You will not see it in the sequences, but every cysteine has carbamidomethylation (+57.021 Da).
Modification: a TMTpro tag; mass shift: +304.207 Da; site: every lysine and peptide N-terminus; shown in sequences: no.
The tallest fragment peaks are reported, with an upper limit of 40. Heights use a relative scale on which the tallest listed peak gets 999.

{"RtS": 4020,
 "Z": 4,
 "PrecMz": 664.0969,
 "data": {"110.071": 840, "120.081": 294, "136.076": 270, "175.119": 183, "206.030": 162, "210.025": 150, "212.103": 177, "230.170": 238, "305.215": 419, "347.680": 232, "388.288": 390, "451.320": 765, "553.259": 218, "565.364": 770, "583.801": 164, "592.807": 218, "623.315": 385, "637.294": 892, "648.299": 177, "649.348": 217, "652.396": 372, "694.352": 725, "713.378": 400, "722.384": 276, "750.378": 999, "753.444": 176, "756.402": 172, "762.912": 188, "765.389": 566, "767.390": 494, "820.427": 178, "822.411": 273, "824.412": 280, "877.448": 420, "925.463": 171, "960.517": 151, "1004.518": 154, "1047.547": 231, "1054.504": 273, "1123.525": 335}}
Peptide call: DCGIPLSHLQVDGGM[Oxidation]TSNK - 99%
Formula: C99[13C]14H187N27[15N]4O37S2
Calculated mass: 2652.3497 Da
Precursor mass error: +3.3 ppm
Intensity explained: 55%
Protein: Glycerol kinase (Gk, Q64516)
Taxon: Mus musculus
Precursor neutral mass: 2652.358 Da
Order not fixed by the main ion series: D1-G3, P5-L6
Fragment matches:
y1+: 451.320
y2+: 565.364
y3+: 652.396
y4+: 753.444
b3+: 637.294
b4+: 750.378
b6+: 960.517
b7+: 1047.547
b8++: 592.807
b9++: 649.348
b10++: 713.378
b11++: 762.912
b12++: 820.427
b14++: 877.448
b8-H2O++: 583.801
a4+: 722.384
imm. H: 110.071
intact tag: 305.215

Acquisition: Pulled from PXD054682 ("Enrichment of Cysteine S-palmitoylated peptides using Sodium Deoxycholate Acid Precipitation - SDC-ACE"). Organisms in this study: Acyrthosiphon pisum and Mus musculus. Sample conditions: material: tissue membrane protein fraction (pooled TMT mix of six tissues); tmt channels: kidney, heart, brain, liver, brown adipose tissue, white adipose tissue (2 replicates each), tissue mixture; extract: SDC-ACE enriched de-palmitoylated peptides; method: TMTpro labelling, high pH RP fractionation, Orbitrap Exploris 480, HCD; fraction: high pH fraction 05. Proteolysis was carried out with trypsin. Fragmentation: HCD.